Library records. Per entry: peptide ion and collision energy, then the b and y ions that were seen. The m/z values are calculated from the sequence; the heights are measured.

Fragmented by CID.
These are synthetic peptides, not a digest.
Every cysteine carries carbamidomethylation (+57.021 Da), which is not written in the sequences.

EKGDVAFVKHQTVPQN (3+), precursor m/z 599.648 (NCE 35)
261.119 | 2 [y2]
358.172 | 84 [y3]
412.206 | 6 [y7^2]
430.193 | 4 [b4]
457.241 | 4 [y4]
476.254 | 4 [y8^2]
525.788 | 2 [y9^2]
529.262 | 2 [b5]
556.298 | 24 [b10^2]
620.328 | 4 [b11^2]
634.841 | 6 [y11^2]
670.852 | 4 [b12^2]
684.375 | 12 [y12^2]
686.347 | 2 [y6]
720.386 | 100 [b13^2]
741.889 | 4 [y13^2]
768.912 | 4 [b14^2]
770.399 | 49 [y14^2]
832.941 | 31 [b15^2]
834.447 | 12 [y15^2]
846.436 | 2 [b8]

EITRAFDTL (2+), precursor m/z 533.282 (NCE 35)
233.150 | 37 [y2]
243.134 | 12 [b2]
344.182 | 3 [b3]
348.177 | 33 [y3]
412.219 | 8 [y7^2]
417.211 | 2 [b7^2]
467.735 | 100 [b8^2]
468.761 | 3 [y8^2]
495.245 | 20 [y4]
500.283 | 13 [b4]
566.282 | 8 [y5]
571.320 | 7 [b5]
718.388 | 33 [b6]
722.383 | 7 [y6]
823.431 | 28 [y7]
833.415 | 22 [b7]
934.463 | 23 [b8]

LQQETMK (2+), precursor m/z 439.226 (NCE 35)
147.113 | 12 [y1]
242.150 | 36 [b2]
278.153 | 2 [y2]
370.208 | 5 [b3]
379.201 | 6 [y3]
382.684 | 17 [y6^2]
499.251 | 2 [b4]
508.244 | 7 [y4]
600.299 | 9 [b5]
636.302 | 100 [y5]
731.339 | 5 [b6]
764.361 | 9 [y6]

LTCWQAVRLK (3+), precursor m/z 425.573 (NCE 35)
215.139 | 11 [b2]
293.705 | 1 [y5^2]
357.735 | 4 [y6^2]
416.298 | 3 [y3]
450.774 | 10 [y7^2]
515.366 | 3 [y4]
530.790 | 100 [y8^2]
564.803 | 1 [b9^2]
581.313 | 83 [y9^2]
586.404 | 26 [y5]

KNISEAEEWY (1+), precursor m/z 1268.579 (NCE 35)
572.304 | 7 [b5]
626.246 | 3 [y4]
643.341 | 7 [b6]
772.384 | 17 [b7]
901.426 | 44 [b8]
913.357 | 2 [y7]
1026.442 | 2 [y8]
1087.505 | 100 [b9]
1140.484 | 2 [y9]